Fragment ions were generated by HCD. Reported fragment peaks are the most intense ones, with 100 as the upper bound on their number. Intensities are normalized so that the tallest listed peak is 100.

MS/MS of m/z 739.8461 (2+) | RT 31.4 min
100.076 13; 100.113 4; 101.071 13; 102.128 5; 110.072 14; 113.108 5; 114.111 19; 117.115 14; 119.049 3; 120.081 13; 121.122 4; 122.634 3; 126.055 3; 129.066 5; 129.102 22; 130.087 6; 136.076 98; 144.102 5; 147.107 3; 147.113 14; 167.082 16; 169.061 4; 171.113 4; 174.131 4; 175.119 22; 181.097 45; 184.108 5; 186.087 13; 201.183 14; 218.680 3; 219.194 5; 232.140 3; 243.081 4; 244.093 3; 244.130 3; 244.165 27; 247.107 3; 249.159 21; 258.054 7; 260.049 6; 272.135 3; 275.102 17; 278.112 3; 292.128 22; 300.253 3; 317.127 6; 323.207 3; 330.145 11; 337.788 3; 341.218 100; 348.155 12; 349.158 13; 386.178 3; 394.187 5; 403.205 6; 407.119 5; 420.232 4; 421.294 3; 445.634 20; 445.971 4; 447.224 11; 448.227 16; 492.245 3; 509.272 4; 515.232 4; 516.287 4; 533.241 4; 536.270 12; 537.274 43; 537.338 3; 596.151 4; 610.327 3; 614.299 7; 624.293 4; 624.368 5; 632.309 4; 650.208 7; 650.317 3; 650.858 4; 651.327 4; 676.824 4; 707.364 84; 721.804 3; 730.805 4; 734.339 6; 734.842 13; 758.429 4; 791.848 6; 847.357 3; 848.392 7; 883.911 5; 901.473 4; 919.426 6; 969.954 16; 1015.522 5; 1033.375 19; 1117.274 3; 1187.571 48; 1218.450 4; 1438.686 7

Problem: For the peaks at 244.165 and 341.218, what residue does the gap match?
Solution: It works out to 97.053, which fits proline (P) (residue mass 97.053).

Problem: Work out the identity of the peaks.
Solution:
m/z 341.218: y3
m/z 136.076: Y immonium
m/z 1187.571: y11
m/z 244.165: y2
m/z 292.128: b2
m/z 129.102: y1-H2O
m/z 275.102: b2-NH3
m/z 147.113: y1
m/z 101.071: Q immonium
m/z 130.087: y1-NH3
m/z 1015.522: y9
m/z 624.368: y6
m/z 901.473: y8
m/z 537.338: y5
m/z 323.207: y3-H2O

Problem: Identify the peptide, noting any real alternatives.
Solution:
#1 YQGDNYNSPVPPK, high, 99%

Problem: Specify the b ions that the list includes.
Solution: b2.